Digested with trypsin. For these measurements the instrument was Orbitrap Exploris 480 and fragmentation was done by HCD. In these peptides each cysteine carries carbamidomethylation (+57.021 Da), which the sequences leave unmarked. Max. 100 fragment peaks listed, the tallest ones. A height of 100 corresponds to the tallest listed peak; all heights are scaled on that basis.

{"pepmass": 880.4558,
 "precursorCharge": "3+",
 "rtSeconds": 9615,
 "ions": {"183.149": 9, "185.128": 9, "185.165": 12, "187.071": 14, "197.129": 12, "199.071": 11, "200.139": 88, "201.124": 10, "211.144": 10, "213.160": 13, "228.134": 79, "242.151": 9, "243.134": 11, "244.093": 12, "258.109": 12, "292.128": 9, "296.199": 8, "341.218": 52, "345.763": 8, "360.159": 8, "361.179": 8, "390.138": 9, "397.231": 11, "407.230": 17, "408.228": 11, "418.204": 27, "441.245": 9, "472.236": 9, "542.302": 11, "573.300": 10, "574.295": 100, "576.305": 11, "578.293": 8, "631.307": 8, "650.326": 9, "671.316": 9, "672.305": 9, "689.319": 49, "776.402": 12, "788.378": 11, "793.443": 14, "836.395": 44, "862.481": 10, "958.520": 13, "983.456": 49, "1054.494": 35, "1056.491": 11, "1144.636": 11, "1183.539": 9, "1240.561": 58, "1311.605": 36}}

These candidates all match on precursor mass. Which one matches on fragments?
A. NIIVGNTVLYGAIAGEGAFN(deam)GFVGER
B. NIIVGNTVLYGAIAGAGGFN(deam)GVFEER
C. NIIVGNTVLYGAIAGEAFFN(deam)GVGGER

Answer: C

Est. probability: 99%
Fragment annotation:
574.295,y6
200.139,a2
228.134,b2
1240.561,y12
341.218,b3
689.319,y7
983.456,y9
836.395,y8
1311.605,y13
1054.494,y10
418.204,y4
187.071,internal-GE
213.160,internal-IV
258.109,internal-AGE
185.165,internal-IV-28
244.093,internal-GGE
1144.636,b11
201.124,internal-TV
1183.539,y11
671.316,y7-18
242.151,internal-GAI
185.128,internal-AI
292.128,internal-YGA
361.179,y3